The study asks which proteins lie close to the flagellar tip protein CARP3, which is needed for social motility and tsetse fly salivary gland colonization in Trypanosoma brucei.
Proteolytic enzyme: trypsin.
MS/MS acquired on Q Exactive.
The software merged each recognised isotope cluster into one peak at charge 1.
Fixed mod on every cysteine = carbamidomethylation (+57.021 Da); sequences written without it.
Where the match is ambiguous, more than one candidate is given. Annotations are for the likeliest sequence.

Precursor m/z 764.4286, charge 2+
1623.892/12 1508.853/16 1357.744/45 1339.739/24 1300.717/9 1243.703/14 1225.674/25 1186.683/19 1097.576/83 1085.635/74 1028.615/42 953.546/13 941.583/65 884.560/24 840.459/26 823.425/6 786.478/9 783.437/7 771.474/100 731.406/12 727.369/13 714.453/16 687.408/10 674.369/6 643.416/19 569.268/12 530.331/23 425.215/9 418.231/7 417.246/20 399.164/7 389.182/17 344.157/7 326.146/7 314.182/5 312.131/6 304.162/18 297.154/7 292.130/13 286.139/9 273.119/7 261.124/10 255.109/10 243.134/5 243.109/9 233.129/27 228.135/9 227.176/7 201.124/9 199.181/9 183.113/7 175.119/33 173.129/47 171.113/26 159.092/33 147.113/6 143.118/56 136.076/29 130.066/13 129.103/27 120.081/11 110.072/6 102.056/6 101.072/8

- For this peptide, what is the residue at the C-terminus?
  Residue: arginine (R).

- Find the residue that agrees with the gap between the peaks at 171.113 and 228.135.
  The peaks are 57.022 apart, matching glycine (G) with residue mass 57.021.

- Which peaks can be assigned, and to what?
  175.12 y1 +R
304.16 y2 +E
417.25 y3 +L
530.33 y4 +L
643.42 y5 +L
714.45 y6 +A
771.47 y7 +G
884.56 y8 +L
941.58 y9 +G
1028.62 y10 +S
1085.64 y11 +G
1186.68 y12 +T
1243.70 y13 +G
1300.72 y14 +G
1357.74 y15 +G
171.11 b2 +AV
228.14 b3 +G
1339.74 y15-H2O
425.22 b6-H2O
569.27 b8-H2O
143.12 a2
199.18 internal-LL-CO
227.18 internal-LL
243.13 internal-LE
273.12 internal-GGGT
102.06 immonium E

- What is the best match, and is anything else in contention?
  AVGGGTGSGLGALLLER - near certain, 99%